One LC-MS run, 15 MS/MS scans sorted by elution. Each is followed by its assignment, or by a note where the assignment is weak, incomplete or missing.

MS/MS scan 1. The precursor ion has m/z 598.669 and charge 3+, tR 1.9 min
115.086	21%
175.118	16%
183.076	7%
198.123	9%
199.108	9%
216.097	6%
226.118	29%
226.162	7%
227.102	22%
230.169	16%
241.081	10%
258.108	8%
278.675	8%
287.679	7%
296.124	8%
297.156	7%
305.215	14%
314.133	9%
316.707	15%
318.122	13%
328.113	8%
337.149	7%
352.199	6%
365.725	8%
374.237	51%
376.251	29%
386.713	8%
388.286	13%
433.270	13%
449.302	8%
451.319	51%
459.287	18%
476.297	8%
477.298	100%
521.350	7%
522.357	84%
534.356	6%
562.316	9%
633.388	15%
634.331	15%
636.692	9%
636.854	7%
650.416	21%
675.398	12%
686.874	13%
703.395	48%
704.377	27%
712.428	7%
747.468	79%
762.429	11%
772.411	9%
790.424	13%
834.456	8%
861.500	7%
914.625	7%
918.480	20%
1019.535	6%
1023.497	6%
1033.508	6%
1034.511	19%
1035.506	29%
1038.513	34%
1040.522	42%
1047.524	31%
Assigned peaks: 451.319 [y1], 226.162 [y1²⁺], 522.357 [y2], 650.416 [y3], 747.468 [y4], 374.237 [y4²⁺], 376.251 [b1], 477.298 [b2], 703.395 [b4], 790.424 [b5], 918.480 [b6], 1047.524 [b7], 633.388 [y3-NH3], 365.725 [y4-NH3²⁺], 459.287 [b2-H2O], 772.411 [b5-H2O], 449.302 [a2], 675.398 [a4], 762.429 [a5], 1019.535 [a7], 198.123 [PQ-CO internal], 199.108 [TP internal], 216.097 [SQ internal], 226.118 [PQ internal], 227.102 [PE internal], 258.108 [QE internal], 296.124 [PES-H2O internal], 297.156 [PQA internal], 314.133 [PES internal], 305.215 [cleaved tag]
First choice: [TMTpro]-ATPESQEPQAK[TMTpro], 0.99
Matched intensity: 63%
Source protein: MARCKS-related protein (MARCKSL1, P49006)
Position in protein: 147-157
Observed mass: 1792.985 Da
Specificity: one end was not made by the enzyme
Stretches of unproven order: P3-E4

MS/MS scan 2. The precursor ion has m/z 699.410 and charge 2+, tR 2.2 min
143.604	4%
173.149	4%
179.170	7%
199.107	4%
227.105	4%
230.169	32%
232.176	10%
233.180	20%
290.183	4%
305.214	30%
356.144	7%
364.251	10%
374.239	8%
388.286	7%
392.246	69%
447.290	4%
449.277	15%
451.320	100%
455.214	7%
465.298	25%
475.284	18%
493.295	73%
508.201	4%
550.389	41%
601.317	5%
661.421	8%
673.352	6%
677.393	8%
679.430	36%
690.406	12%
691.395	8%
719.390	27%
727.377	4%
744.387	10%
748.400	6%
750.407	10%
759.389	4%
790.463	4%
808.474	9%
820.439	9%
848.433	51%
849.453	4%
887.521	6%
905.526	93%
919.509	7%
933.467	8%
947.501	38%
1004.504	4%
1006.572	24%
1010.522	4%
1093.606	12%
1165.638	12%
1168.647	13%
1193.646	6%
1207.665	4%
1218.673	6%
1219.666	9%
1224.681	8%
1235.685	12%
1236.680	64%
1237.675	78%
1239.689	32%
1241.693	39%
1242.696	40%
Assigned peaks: 451.320 [y1], 550.389 [y2], 679.430 [y3], 808.474 [y4], 905.526 [y5], 1006.572 [y6], 392.246 [b1], 493.295 [b2], 719.390 [b4], 848.433 [b5], 947.501 [b6], 661.421 [y3-H2O], 790.463 [y4-H2O], 887.521 [y5-H2O], 475.284 [b2-H2O], 364.251 [a1], 465.298 [a2], 691.395 [a4], 820.439 [a5], 919.509 [a6], 690.406 [parent-H2O²⁺], 199.107 [TP internal], 356.144 [PEE internal], 455.214 [PEEV internal], 305.214 [cleaved tag]
First choice: [TMTpro]-STPEEVK[TMTpro], 0.99
Matched intensity: 57%
Source protein: Cofilin-1 (CFL1, P23528)
Position in protein: 24-30
Observed mass: 1396.805 Da
Specificity: one end was not made by the enzyme
Stretches of unproven order: none

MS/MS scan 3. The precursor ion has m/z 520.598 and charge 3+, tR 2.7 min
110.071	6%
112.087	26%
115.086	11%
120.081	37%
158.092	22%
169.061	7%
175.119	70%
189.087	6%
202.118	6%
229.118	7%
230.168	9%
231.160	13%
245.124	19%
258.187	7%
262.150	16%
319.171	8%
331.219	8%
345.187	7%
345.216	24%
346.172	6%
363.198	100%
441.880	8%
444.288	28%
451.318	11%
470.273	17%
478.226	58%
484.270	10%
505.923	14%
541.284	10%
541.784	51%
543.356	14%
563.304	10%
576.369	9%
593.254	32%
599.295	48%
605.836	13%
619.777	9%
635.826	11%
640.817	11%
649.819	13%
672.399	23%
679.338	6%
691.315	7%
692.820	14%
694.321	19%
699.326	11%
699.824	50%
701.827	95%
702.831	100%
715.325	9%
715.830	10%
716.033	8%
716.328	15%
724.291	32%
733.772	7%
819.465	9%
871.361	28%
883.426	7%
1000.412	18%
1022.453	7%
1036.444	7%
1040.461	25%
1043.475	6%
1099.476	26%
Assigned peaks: 175.119 [y1], 262.150 [y2], 363.198 [y3], 478.226 [y4], 593.254 [y5], 724.291 [y6], 871.361 [y7], 1000.412 [y8], 1099.476 [y9], 231.160 [b1²⁺], 345.216 [b3²⁺], 484.270 [b5²⁺], 541.784 [b6²⁺], 599.295 [b7²⁺], 649.819 [b8²⁺], 158.092 [y1-NH3], 245.124 [y2-NH3], 345.187 [y3-H2O], 346.172 [y3-NH3], 543.356 [b2-NH3], 672.399 [b3-NH3], 819.465 [b4-NH3], 640.817 [b8-H2O²⁺], 189.087 [TS internal], 229.118 [VE internal], 112.087 [imm. R-NH3], 120.081 [imm. F]
First choice: [TMTpro]-RVEFMDDTSR, 0.99
Matched intensity: 55%
Source protein: Small ribosomal subunit protein eS28 (RPS28, P62857)
Position in protein: 31-40
Observed mass: 1558.772 Da
Specificity: one end was not made by the enzyme
Stretches of unproven order: none

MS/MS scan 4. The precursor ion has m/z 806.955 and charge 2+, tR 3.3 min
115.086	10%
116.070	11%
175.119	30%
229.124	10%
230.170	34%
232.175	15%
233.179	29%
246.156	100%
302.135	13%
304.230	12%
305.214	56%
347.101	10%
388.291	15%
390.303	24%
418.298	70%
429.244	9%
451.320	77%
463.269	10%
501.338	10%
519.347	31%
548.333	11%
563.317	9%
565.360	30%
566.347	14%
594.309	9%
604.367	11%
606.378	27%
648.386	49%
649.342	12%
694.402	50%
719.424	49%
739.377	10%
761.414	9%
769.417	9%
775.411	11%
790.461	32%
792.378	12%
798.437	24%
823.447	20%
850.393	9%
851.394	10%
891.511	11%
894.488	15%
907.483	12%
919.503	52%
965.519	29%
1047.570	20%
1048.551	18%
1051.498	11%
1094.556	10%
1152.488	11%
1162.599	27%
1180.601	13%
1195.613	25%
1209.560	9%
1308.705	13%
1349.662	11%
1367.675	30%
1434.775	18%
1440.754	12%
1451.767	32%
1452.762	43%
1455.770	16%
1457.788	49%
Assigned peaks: 451.320 [y1], 565.360 [y2], 694.402 [y3], 823.447 [y4], 894.488 [y5], 965.519 [y6], 1094.556 [y7], 1195.613 [y8], 418.298 [b1], 519.347 [b2], 648.386 [b3], 719.424 [b4], 790.461 [b5], 919.503 [b6], 1048.551 [b7], 1162.599 [b8], 548.333 [y2-NH3], 501.338 [b2-H2O], 390.303 [a1], 891.511 [a6], 798.437 [parent-NH3²⁺], 302.135 [TEA internal], 305.214 [cleaved tag]
First choice: [TMTpro]-LTEAAEQ[Deamidated]NK[TMTpro], 0.60; alternatively [TMTpro]-LTEAAEQN[Deamidated]K[TMTpro], 0.40
The peaks do not settle the modification site.
Source protein: Neurofilament medium polypeptide (NEFM, P07197)
Position in protein: 299-307
Observed mass: 1611.895 Da

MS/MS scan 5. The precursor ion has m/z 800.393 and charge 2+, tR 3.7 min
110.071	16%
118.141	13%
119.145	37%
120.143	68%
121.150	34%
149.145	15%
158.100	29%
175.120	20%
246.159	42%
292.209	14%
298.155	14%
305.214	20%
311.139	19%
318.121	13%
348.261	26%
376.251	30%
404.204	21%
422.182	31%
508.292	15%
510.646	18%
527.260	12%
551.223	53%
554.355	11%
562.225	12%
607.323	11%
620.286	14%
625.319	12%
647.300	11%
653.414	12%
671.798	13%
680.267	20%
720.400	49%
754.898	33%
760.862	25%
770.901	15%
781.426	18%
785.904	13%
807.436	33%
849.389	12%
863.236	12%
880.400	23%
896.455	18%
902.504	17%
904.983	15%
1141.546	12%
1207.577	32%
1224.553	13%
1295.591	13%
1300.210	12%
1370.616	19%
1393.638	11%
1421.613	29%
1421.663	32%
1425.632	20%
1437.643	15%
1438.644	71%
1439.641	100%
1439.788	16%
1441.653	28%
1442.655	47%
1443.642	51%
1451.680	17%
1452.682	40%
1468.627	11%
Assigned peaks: 175.120 [y1], 422.182 [y3], 551.223 [y4], 680.267 [y5], 880.400 [y7], 1224.553 [y10], 376.251 [b1], 607.323 [b3], 720.400 [b4], 807.436 [b5], 318.121 [y2-NH3], 902.504 [b6-H2O], 348.261 [a1], 508.292 [a2], 305.214 [cleaved tag]
First choice: [TMTpro]-AC[Carbamidomethyl]ALSIEESC[Carbamidomethyl]R, 0.99
Matched intensity: 24%
Source protein: Succinate dehydrogenase [ubiquinone] flavoprotein subunit, mitochondrial (SDHA, P31040)
Position in protein: 466-476
Observed mass: 1598.771 Da
Stretches of unproven order: C2-A3, S9-C10

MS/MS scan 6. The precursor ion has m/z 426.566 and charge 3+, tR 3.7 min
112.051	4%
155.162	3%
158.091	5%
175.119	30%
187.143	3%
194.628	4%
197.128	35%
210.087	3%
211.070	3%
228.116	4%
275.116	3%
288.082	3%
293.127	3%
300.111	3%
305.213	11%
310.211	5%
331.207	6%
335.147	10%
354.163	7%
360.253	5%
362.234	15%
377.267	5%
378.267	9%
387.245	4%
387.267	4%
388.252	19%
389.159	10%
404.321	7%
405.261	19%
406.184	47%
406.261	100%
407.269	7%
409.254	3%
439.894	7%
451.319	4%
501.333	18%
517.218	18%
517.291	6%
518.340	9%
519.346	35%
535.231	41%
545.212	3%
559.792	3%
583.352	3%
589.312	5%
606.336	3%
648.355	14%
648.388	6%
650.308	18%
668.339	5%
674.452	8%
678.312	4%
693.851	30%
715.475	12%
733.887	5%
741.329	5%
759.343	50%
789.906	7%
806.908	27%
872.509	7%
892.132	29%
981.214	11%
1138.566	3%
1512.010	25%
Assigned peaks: 175.119 [y1], 335.147 [y2], 406.184 [y3], 517.218 [y4], 759.343 [y6], 406.261 [b1], 519.346 [b2], 648.388 [b3], 872.509 [b5], 158.091 [y1-NH3], 389.159 [y3-NH3], 741.329 [y6-H2O], 501.333 [b2-H2O], 378.267 [a1], 354.163 [EIE[Dehydrated] internal], 305.213 [cleaved tag]
First choice: [TMTpro]-TLEIE[Dehydrated]AC[Carbamidomethyl]R, 0.55; alternatively [TMTpro]-TLE[Dehydrated]IEAC[Carbamidomethyl]R, 0.15
The peaks do not settle the modification site.
Observed mass: 1276.676 Da

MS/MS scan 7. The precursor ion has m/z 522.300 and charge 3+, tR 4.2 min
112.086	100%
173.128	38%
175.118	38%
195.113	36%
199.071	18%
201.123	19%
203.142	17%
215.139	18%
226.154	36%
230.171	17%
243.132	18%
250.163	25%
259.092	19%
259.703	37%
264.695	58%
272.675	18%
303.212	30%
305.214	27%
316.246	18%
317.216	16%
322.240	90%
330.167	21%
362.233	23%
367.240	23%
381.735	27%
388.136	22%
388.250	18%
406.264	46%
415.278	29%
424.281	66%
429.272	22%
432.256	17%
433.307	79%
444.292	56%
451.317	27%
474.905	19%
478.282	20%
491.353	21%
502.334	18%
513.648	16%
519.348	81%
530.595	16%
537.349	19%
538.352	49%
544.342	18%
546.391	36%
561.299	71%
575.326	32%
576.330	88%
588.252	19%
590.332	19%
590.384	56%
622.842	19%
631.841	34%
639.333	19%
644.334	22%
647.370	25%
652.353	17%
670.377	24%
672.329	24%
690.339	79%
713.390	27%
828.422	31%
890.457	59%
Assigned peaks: 175.118 [y1], 890.457 [y8], 546.391 [b2], 381.735 [b4²⁺], 432.256 [b5²⁺], 264.695 [b2-H2O²⁺], 112.086 [imm. R-NH3], 305.214 [cleaved tag]
First choice: K[TMTpro]LESTLDGLER, 0.60
Observed mass: 1563.878 Da

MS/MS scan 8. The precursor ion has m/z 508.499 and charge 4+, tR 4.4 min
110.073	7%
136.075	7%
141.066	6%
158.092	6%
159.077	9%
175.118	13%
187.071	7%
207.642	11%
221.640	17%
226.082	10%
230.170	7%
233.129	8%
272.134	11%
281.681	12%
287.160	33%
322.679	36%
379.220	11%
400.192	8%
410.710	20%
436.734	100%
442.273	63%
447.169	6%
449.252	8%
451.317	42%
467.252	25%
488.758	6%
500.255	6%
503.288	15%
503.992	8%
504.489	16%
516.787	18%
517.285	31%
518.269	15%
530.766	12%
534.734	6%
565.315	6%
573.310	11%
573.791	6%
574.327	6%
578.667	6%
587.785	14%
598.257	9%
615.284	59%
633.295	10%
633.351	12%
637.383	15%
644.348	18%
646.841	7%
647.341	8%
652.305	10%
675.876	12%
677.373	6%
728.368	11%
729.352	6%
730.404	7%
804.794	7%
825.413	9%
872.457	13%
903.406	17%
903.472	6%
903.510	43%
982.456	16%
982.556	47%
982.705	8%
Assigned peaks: 175.118 [y1], 518.269 [y4], 615.284 [y5], 728.368 [y6], 442.273 [b1], 221.640 [b1²⁺], 573.310 [b2], 287.160 [b2²⁺], 644.348 [b3], 322.679 [b3²⁺], 379.220 [b4²⁺], 872.457 [b5], 436.734 [b5²⁺], 530.766 [b7²⁺], 587.785 [b8²⁺], 652.305 [b9²⁺], 158.092 [y1-NH3], 272.134 [y2-NH3], 400.192 [y3-NH3], 500.255 [y4-H2O], 598.257 [y5-NH3], 503.992 [parent-H2O⁴⁺], 110.073 [imm. H]
First choice: [TMTpro]-HMALDMGNEID[Dehydrated]TQNR, 0.75; alternatively [TMTpro]-HMALDMGNEIDT[Dehydrated]QNR, 0.15
The peaks do not settle the modification site.
Source protein: Synaptosomal-associated protein 25 (SNAP25, P60880)
Position in protein: 162-176
Observed mass: 2029.967 Da

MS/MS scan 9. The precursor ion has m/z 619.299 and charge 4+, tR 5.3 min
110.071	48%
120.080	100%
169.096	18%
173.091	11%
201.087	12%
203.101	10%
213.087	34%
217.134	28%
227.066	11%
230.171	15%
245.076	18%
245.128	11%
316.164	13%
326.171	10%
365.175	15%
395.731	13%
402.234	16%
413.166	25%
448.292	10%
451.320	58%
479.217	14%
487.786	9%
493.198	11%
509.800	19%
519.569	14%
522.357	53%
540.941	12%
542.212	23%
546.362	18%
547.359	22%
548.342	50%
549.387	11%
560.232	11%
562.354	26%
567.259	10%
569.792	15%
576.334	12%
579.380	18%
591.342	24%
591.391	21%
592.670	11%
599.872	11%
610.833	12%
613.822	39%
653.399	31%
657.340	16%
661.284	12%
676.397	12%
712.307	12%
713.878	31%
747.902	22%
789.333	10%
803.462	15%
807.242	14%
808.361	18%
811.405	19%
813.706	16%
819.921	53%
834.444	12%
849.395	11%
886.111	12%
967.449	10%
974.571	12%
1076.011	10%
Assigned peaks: 451.320 [y1], 522.357 [y2], 653.399 [y3], 395.731 [y4²⁺], 613.822 [y8²⁺], 657.340 [y9²⁺], 713.878 [y10²⁺], 819.921 [y12²⁺], 245.128 [b2], 316.164 [b3], 560.232 [b5], 569.792 [y7-NH3²⁺], 811.405 [y12-NH3²⁺], 217.134 [a2], 169.096 [PA internal], 173.091 [AE-CO internal], 201.087 [AE internal], 213.087 [PD internal], 227.066 [ED-H2O internal], 245.076 [ED internal], 326.171 [PDL internal], 413.166 [PAED internal], 542.212 [PAEDE internal], 110.071 [imm. H], 120.080 [imm. F]
First choice: FPAEDEFPDLSAHNNHMAK[TMTpro], 0.99
Matched intensity: 54%
Source protein: Creatine kinase B-type (CKB, P12277)
Position in protein: 14-32
Observed mass: 2473.167 Da
Stretches of unproven order: F1-P2, E4-D5, E6-F7, P8-D9, A12-N15

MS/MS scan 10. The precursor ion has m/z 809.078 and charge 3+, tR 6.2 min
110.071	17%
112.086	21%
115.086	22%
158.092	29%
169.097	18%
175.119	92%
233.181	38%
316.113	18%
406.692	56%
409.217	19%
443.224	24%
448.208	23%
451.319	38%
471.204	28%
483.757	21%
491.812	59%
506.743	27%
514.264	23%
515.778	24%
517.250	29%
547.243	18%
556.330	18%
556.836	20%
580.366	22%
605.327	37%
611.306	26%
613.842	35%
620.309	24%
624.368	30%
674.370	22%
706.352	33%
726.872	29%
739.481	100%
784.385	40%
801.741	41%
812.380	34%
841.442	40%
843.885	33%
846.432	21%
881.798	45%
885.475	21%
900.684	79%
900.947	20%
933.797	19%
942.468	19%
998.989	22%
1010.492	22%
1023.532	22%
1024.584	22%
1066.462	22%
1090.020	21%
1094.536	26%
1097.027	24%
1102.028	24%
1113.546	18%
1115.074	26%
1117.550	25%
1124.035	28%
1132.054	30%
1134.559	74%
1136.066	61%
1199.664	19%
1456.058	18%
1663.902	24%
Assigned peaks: 175.119 [y1], 739.481 [y7], 491.812 [y9²⁺], 556.330 [y10²⁺], 613.842 [y11²⁺], 1010.492 [y18²⁺], 624.368 [b3], 843.885 [b12²⁺], 158.092 [y1-NH3], 605.327 [y11-NH3²⁺], 726.872 [y13-H2O²⁺], 784.385 [y14-H2O²⁺], 1117.550 [b18-NH3²⁺], 112.086 [imm. R-NH3], 556.836 [y10²⁺ isotope]
First choice: [TMTpro]-TAFSEN[Deamidated]EDDESRPAVALIR, 0.60; alternatively [TMTpro]-TAFSENEDDESRPAVALIR via the M+1 peak, 0.10
The 1 Da shift has two readings: isotope or deamidation.
Observed mass: 2424.212 Da

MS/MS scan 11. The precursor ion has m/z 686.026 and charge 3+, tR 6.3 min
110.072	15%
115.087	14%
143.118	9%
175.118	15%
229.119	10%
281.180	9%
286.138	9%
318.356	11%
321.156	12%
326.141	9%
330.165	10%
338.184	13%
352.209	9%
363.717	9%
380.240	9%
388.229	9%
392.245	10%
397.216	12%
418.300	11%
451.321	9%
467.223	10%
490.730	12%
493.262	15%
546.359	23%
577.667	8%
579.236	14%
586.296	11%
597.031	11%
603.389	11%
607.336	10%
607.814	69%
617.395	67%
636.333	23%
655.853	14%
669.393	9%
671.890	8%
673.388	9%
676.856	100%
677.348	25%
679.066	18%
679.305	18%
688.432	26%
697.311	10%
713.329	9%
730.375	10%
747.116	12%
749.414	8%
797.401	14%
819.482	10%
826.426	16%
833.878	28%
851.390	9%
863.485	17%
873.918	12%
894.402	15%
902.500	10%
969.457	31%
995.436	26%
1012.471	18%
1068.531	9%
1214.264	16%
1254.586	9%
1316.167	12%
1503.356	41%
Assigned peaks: 175.118 [y1], 338.184 [y2], 467.223 [y3], 697.311 [y5], 418.300 [b1], 546.359 [b3], 617.395 [b4], 688.432 [b5], 321.156 [y2-NH3], 579.236 [y4-NH3], 679.305 [y5-H2O], 286.138 [DAV internal]
First choice: [TMTpro]-LGAAAADAVTGRTEEYR via the M+1 peak, 0.90
Matched intensity: 21%
Source protein: Serine/threonine-protein kinase WNK1 (WNK1, Q9H4A3)
Position in protein: 39-55
Observed mass: 2055.056 Da (M+1 peak)
Stretches of unproven order: G2-A3, A6-R12, T13-E14

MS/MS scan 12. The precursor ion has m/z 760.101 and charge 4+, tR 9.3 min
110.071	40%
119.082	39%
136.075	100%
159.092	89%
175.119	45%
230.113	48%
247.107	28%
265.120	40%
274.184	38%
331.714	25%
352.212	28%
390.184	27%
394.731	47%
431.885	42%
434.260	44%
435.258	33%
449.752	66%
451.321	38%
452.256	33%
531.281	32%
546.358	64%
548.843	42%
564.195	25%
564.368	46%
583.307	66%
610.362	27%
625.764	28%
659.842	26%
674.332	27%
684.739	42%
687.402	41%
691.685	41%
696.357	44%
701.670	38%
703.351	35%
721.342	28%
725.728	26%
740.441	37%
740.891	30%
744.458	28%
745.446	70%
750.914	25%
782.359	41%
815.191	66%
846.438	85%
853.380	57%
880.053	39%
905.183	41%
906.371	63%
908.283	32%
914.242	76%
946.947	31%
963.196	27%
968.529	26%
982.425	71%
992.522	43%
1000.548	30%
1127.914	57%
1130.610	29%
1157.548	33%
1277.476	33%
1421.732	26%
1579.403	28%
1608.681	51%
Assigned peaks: 175.119 [y1], 782.359 [y5], 853.380 [y6], 982.425 [y7], 625.764 [y9²⁺], 434.260 [b1], 110.071 [imm. H], 136.075 [imm. Y], 159.092 [imm. W]
First choice: [TMTpro]-EIRTQYEAMASSN[Deamidated]MHEAEEWYR via the M+1 peak, 0.35; alternatively [TMTpro]-EIRTQ[Deamidated]YEAMASSNMHEAEEWYR via the M+1 peak, 0.15
Observed mass: 3036.375 Da (M+1 peak)

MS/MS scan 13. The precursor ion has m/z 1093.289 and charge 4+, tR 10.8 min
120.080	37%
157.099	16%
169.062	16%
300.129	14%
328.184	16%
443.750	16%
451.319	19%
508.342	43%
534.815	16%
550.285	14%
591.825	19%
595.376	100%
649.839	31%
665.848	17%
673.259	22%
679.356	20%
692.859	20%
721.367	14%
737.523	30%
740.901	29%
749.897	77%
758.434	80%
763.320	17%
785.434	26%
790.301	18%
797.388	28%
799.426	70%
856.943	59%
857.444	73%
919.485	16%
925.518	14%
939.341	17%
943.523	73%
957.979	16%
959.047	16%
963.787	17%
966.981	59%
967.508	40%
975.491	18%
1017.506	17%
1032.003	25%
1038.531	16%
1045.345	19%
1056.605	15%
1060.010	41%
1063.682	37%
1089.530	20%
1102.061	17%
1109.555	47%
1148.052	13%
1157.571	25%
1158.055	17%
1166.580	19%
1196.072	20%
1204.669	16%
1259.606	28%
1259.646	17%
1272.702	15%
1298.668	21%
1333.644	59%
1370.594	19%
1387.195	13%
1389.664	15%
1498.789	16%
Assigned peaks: 451.319 [y1], 508.342 [y2], 595.376 [y3], 758.434 [y4], 443.750 [y5²⁺], 943.523 [y6], 1056.605 [y7], 737.523 [b1], 534.815 [b4²⁺], 1298.668 [b6], 649.839 [b6²⁺], 1498.789 [b8], 749.897 [b8²⁺], 799.426 [b9²⁺], 856.943 [b10²⁺], 966.981 [b12²⁺], 1060.010 [b14²⁺], 1109.555 [b15²⁺], 1166.580 [b16²⁺], 1389.664 [b20²⁺], 925.518 [y6-H2O], 1272.702 [y9-H2O], 665.848 [y10-NH3²⁺], 740.901 [b8-H2O²⁺], 957.979 [b12-H2O²⁺], 1157.571 [b16-H2O²⁺], 1158.055 [b16-NH3²⁺], 157.099 [GV internal], 300.129 [NGQ internal], 328.184 [LVD internal], 120.080 [imm. F], 857.444 [b10²⁺ isotope]
First choice: [TMTpro]-K[TMTpro]EDSDDSLVDYGEGVNGQFNEDGSFIGQYSGK[TMTpro] via the M+1 peak, 0.95
Matched intensity: 63%
Source protein: Neuronal cell adhesion molecule (NRCAM, Q92823)
Position in protein: 1248-1279
Observed mass: 4369.127 Da (M+1 peak)
Stretches of unproven order: E2-S4, S7-L8, Y11-G12, E13-G14, G17-N20, E21-F25

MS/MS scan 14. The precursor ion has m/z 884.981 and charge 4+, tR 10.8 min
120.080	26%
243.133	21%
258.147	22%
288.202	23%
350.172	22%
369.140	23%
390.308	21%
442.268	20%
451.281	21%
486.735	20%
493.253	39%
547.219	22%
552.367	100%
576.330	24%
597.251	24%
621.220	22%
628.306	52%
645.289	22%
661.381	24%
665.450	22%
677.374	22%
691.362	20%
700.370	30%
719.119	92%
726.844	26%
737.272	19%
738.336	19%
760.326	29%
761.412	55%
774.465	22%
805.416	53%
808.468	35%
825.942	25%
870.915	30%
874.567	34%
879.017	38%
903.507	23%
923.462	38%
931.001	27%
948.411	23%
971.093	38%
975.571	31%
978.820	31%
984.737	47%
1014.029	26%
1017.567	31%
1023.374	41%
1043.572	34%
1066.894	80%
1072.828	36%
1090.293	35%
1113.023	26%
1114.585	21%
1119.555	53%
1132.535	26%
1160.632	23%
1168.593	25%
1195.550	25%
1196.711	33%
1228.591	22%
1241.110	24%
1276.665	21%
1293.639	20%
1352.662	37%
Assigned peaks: 552.367 [y2], 665.450 [y3], 825.942 [y11²⁺], 661.381 [b3], 774.465 [b4], 903.507 [b5]
First choice: [TMTpro]-ENLLEEQGSIALRQEQIDN[Deamidated]QTRITK[TMTpro] via the M+1 peak, 0.20; alternatively [TMTpro]-ENLLEEQGSIALRQEQ[Deamidated]IDNQTRITK[TMTpro] via the M+1 peak, 0.10; alternatively [TMTpro]-ENLLEEQ[Deamidated]GSIALRQEQIDNQTRITK[TMTpro] via the M+1 peak, 0.10; alternatively [TMTpro]-ENLLEEQGSIALRQEQIDNQ[Deamidated]TRITK[TMTpro] via the M+1 peak, 0.10
Observed mass: 3535.895 Da (M+1 peak)

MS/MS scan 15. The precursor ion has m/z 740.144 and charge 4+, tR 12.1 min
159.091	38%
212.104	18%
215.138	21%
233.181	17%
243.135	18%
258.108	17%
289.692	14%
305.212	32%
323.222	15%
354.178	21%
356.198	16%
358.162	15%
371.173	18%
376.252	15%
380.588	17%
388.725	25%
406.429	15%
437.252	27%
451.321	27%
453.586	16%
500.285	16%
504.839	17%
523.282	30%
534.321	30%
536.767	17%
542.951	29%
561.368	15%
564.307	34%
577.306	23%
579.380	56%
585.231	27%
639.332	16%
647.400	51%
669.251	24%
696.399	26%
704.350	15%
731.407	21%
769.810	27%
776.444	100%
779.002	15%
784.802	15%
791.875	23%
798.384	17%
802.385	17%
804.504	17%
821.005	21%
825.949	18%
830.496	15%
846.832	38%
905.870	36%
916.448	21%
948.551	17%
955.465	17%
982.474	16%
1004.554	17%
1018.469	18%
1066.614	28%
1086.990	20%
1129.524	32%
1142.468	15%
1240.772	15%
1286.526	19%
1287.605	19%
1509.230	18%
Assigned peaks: 451.321 [y1], 579.380 [y2], 534.321 [b2], 647.400 [b3], 776.444 [b4], 561.368 [y2-H2O], 358.162 [LED internal], 159.091 [imm. W], 305.212 [cleaved tag]
First choice: [TMTpro]-TQLEWTEAILEDEQ[Deamidated]TQRQK[TMTpro] via the M+2 peak, 0.20; alternatively [TMTpro]-TQLEWTEAILEDEQTQ[Deamidated]RQK[TMTpro] via the M+2 peak, 0.20
Observed mass: 2956.547 Da (M+2 peak)

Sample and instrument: Organism(s): Homo sapiens. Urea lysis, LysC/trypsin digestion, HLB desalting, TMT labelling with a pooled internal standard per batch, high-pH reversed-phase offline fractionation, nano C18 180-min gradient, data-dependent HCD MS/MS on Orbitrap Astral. Sample details: run type: fraction series; material: spinal cord tissue; extract: high-pH reversed-phase peptide fraction; fraction: 57. Digested with trypsin. The fragmentation method was HCD, and the measurements were made on Orbitrap Astral.